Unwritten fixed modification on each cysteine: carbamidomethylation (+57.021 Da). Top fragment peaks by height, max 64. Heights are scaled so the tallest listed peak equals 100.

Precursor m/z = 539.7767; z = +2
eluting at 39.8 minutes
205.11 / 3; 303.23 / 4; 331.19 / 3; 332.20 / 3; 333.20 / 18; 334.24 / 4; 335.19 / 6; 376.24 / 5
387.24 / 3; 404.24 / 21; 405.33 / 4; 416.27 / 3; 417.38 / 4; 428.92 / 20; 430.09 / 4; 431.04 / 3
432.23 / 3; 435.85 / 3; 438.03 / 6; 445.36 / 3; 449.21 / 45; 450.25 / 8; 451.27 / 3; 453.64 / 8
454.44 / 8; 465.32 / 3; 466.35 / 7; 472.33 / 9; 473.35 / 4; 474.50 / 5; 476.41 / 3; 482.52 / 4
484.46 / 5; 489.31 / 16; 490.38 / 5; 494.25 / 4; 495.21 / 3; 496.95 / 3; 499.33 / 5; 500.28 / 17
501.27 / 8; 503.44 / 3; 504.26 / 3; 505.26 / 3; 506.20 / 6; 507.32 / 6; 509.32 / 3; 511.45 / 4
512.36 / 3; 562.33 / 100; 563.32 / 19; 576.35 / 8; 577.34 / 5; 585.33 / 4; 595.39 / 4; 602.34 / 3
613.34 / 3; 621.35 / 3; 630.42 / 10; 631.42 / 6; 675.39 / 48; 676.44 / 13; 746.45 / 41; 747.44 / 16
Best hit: FGQAIINCR - 0.99
Monoisotopic mass: 1077.5389 Da
Intensity explained: 66%
Backbone bonds with an ion: 6 of 8
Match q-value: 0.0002
From protein: Glycosomal membrane protein (TCDM_08155, V5D8S7)
Observed mass: 1077.539 Da
Residues the ladder does not order: F1-G2, C8-R9
Annotated peaks: 205.11: b2, 333.20: b3, 335.19: y2, 387.24: b4-NH3, 404.24: b4, 405.33: b4 isotope, 432.23: y3-NH3, 449.21: y3, 450.25: y3 isotope, 489.31: a5, 499.33: b5-H2O, 500.28: b5-NH3, 562.33: y4, 563.32: y4 isotope, 613.34: b6-NH3, 630.42: b6, 675.39: y5, 676.44: y5 isotope, 746.45: y6, 747.44: y6 isotope

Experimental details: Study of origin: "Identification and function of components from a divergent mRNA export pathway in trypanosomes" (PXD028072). Source species: Trypanosoma cruzi Dm28c. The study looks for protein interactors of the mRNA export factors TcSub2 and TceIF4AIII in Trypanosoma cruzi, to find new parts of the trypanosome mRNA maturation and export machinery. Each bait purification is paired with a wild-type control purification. Recorded for this sample: strain: Dm28c; genotype: wild type. The peptides result from digestion with trypsin. Instrument used: LTQ Orbitrap XL ETD. MS2 resolution: low (0.5 m/z tolerance).